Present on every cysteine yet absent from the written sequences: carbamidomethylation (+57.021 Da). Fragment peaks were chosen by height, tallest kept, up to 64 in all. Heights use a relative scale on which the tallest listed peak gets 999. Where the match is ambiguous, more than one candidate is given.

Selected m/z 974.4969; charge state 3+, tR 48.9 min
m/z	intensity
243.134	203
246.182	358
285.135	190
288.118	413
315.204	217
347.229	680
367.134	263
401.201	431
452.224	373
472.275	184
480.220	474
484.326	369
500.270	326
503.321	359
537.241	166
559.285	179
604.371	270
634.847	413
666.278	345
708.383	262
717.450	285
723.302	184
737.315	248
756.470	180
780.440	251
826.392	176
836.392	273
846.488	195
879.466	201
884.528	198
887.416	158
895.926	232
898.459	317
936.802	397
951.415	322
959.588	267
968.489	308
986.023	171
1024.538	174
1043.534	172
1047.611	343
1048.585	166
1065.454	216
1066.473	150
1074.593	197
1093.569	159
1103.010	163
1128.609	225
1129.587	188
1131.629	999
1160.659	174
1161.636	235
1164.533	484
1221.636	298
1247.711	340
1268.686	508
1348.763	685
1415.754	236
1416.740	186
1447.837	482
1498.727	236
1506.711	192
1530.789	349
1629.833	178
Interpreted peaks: 246.182 (y2+ +VK); 347.229 (y3+ +T); 503.321 (y5+ +GV); 604.371 (y6+ +T); 717.450 (y7+ +L); 846.488 (y8+ +E); 959.588 (y9+ +L); 1074.593 (y10+ +D); 1131.629 (y11+ +G); 1268.686 (y12+ +H); 634.847 (y12++); 1415.754 (y13+ +F); 708.383 (y13++); 1530.789 (y14+ +D); 1629.833 (y15+ +V); 879.466 (y16++ +K); 986.023 (y18++ +NV); 1043.534 (y19++ +D); 1128.609 (y21++ +AV); 1221.636 (y23++ +GE); 898.459 (y26+++ +GGH); 936.802 (y27+++ +N(+0.98)); 480.220 (b5+); 537.241 (b6+ +G); 666.278 (b7+ +E); 737.315 (b8+ +A); 836.392 (b9+ +V); 951.415 (b10+ +D); 1065.454 (b11+ +N); 1164.533 (b12+ +V); 1506.711 (b15+ +KVD); 895.926 (b17++ +FH); 1103.010 (b21++); 887.416 (b17-NH3++); 452.224 (a5+); 968.489 (parent-H2O+++); 243.134 (internal LE); 285.135 (internal FH); 367.134 (internal N(+0.98)GGH); 401.201 (internal ELTG)
ID: IN(+0.98)GGHGEAVDNVKVDFHGDLELTGVTVK
Confidence in the match: fairly high
Modified residues: deamidation on N2; Formula: C127H201N35O44; Calculated monoisotopic mass: 2920.4567 Da; Mass error: +4.2 ppm; Share of listed intensity explained: 67%; Precursor neutral mass: 2920.469 Da

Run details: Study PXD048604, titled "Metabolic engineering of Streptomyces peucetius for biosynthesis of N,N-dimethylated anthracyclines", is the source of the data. organism=Streptomyces peucetius subsp. caesius. Cleavage enzyme: trypsin. MS/MS on Q Exactive HF, fragmentation by HCD.